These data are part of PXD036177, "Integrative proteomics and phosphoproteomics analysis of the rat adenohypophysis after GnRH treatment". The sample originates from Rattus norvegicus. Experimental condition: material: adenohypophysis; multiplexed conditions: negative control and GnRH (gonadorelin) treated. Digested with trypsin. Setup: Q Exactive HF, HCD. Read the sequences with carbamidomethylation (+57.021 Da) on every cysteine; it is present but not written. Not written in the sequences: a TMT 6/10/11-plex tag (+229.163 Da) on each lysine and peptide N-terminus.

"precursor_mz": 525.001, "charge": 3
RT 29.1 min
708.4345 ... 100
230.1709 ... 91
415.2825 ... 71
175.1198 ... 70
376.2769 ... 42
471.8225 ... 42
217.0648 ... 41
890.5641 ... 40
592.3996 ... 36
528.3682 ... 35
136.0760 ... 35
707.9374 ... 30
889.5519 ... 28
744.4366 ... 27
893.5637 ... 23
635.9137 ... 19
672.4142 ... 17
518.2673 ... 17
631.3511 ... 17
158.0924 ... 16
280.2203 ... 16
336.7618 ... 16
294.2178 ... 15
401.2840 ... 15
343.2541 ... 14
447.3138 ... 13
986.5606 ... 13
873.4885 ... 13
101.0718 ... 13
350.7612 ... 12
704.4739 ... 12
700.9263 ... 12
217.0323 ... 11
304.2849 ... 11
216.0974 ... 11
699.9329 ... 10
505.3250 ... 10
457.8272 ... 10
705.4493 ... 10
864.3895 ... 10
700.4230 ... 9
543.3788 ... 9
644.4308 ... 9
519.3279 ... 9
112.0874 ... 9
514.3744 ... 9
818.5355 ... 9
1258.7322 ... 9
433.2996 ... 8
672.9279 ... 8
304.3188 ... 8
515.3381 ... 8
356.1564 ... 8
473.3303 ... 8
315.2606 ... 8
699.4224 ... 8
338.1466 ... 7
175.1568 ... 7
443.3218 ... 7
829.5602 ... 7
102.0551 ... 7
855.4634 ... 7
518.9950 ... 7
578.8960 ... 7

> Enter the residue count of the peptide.
9 residues.

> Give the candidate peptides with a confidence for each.
KLEIIQSQR
Posterior probability: 0.99
Also possible: none

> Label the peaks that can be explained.
175.1198: y1
518.2673: y4
631.3511: y5
744.4366: y6
873.4885: y7
986.5606: y8
294.2178: b1^2+
350.7612: b2^2+
829.5602: b3
415.2825: b3^2+
471.8225: b4^2+
528.3682: b5^2+
592.3996: b6^2+
635.9137: b7^2+
699.9329: b8^2+
158.0924: y1-NH3
855.4634: y7-H2O
518.9950: precursor-H2O^3+
519.3279: precursor-NH3^3+
101.0718: Imm-Q
102.0551: Imm-E
112.0874: Imm-R-NH3
230.1709: tag ion

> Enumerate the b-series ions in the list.
b1, b2, b3, b4, b5, b6, b7 and b8.